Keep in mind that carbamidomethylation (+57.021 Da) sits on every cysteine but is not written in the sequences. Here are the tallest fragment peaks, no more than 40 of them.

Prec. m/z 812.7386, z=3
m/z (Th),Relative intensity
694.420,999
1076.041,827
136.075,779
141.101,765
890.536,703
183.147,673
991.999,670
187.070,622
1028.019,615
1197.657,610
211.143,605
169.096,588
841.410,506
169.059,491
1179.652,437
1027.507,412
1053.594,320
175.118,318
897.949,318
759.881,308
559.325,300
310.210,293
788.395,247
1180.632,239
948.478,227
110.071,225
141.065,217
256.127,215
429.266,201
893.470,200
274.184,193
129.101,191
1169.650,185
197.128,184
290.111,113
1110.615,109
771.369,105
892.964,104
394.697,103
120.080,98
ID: EGVPASTLYVQQFIDNDERVR
Match confidence: high
PTMs: none
Calculated monoisotopic mass: 2435.2081 Da
Backbone bonds with an ion: 12 of 20
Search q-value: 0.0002
Protein match: tRNA/rRNA methyltransferase (SCO4236, Q9L0Q5)
Order not shown by the fragments: E1-G2, V10-D15, N16-D17, E18-R19
Annotation:
mz,ion
175.118,y1
274.184,y2
559.325,y4
788.395,y6
394.697,y6++
759.881,y12++
841.410,y13++
897.949,y14++
948.478,y15++
991.999,y16++
1027.507,y17++
1076.041,y18++
187.070,b2
771.369,y6-NH3
169.059,b2-H2O
141.101,internal PA-CO
169.096,internal PA
197.128,internal VP
256.127,internal PAS
120.080,imm. F
136.075,imm. Y

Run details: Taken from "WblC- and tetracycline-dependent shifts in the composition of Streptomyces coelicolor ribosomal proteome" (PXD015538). The sample is from Streptomyces coelicolor A3(2). Conditions of this sample: strain: A3(2); material: 70S ribosome fraction; genotype: wild type; treatment: untreated. The proteins had been digested by trypsin. The peptide ions were fragmented by HCD; the mass spectrometer was Q Exactive.